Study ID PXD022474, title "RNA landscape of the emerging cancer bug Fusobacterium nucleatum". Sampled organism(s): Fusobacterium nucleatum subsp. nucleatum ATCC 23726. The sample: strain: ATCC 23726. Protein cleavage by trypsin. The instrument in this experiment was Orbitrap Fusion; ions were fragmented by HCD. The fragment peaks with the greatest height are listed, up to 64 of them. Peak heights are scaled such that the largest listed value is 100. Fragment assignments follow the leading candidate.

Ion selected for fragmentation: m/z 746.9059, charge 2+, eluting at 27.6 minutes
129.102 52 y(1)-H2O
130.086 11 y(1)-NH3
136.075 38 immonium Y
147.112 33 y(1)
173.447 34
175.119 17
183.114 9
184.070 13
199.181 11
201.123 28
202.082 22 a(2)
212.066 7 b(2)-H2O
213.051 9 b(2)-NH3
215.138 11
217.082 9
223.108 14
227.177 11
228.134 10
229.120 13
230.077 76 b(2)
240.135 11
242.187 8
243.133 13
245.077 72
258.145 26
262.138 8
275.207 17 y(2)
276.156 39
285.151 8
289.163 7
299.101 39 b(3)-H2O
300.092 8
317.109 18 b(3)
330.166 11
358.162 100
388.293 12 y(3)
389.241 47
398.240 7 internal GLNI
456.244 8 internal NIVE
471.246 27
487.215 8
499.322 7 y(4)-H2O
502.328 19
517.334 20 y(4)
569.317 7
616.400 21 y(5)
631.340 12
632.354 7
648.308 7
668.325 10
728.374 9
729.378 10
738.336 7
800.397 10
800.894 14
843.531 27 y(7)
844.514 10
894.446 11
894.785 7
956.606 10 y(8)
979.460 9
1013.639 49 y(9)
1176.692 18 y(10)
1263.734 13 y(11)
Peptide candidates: {"NDSYGLNIVELKK": 0.99}
Modifications: none; Precursor mass error: +2.6 ppm; Share of listed intensity explained: 42%; Source protein: Cytidylyltransferase (spsF, D5RFG0); Protein positions: 300-312; Taxon: Fusobacterium nucleatum; Residues the ladder does not order: N1-D2, N7-I8